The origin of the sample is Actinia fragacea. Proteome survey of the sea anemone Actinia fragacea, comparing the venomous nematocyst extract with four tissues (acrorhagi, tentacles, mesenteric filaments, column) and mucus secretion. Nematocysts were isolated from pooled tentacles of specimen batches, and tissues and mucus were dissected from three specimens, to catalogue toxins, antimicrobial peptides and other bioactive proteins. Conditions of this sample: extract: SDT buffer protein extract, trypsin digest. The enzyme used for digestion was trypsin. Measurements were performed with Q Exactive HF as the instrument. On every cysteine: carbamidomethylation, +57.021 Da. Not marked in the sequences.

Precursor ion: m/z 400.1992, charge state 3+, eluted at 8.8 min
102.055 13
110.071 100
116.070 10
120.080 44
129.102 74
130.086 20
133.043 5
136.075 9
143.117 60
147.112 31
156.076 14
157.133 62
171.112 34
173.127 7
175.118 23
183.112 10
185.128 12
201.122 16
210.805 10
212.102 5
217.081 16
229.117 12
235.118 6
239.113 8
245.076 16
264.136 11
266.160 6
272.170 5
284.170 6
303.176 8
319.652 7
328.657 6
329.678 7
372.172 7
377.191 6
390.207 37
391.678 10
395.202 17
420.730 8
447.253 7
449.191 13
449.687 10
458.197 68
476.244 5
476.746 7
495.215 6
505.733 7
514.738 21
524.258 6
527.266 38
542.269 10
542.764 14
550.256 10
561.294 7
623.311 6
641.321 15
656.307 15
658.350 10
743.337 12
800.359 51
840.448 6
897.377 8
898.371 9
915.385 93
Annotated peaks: y1 at 175.12 | y2 at 303.18 | y3 at 390.21 | y4 at 527.27 | y4++ at 264.14 | y5 at 656.31 | y5++ at 328.66 | y6 at 743.34 | y6++ at 372.17 | y7 at 800.36 | y8 at 915.39 | y8++ at 458.20 | y9++ at 514.74 | y10++ at 550.26 | b2 at 171.11 | y5-H2O++ at 319.65 | y7-H2O++ at 391.68 | y8-H2O at 897.38 | y8-H2O++ at 449.19 | y8-NH3++ at 449.69 | y9-H2O++ at 505.73 | a2 at 143.12 | internal AI-CO at 157.13 | internal AI at 185.13 | internal ID-CO at 201.12 | internal SE at 217.08 | internal ID at 229.12 | E immonium at 102.06 | H immonium at 110.07
Matches:
- VAIDGSEHSQR (very strong, 99%)
PTMs: none | Precursor error: +1.6 ppm | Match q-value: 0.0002 | Protein match: Uncharacterized protein LOC116289179 (LOC116289179, A0A6P8H6A1)